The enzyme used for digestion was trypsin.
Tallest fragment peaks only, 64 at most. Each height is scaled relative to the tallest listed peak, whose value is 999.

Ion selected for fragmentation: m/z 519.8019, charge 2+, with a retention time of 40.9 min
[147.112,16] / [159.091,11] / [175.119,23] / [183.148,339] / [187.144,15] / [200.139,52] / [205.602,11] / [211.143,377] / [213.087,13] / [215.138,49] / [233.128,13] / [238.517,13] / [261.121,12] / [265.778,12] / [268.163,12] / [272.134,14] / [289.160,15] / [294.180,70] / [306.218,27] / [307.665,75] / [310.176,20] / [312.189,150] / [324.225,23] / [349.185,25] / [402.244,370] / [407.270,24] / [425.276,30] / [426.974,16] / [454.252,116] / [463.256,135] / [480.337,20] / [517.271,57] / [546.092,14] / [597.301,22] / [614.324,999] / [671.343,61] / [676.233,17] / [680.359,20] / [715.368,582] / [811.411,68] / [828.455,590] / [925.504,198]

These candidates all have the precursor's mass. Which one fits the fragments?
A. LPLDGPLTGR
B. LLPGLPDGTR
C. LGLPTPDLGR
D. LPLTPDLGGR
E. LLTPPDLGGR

Answer: D
Ion types: b and y; matched: 7 for A, 5 for B, 3 for C, 13 for D and 9 for E.

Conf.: 99%
Explained peaks:
* 175.119 = y1
* 183.148 = a2
* 187.144 = internal LT-CO
* 211.143 = b2
* 213.087 = internal PD
* 215.138 = internal LT
* 272.134 = y3-NH3
* 289.160 = y3
* 294.180 = internal PLT-H2O
* 306.218 = b3-H2O
* 307.665 = y6^2
* 312.189 = internal PLT
* 324.225 = b3
* 349.185 = y7-H2O^2
* 402.244 = y4
* 407.270 = b4-H2O
* 425.276 = b4
* 454.252 = y9-H2O^2
* 463.256 = y9^2
* 517.271 = y5
* 597.301 = y6-NH3
* 614.324 = y6
* 715.368 = y7
* 828.455 = y8
* 925.504 = y9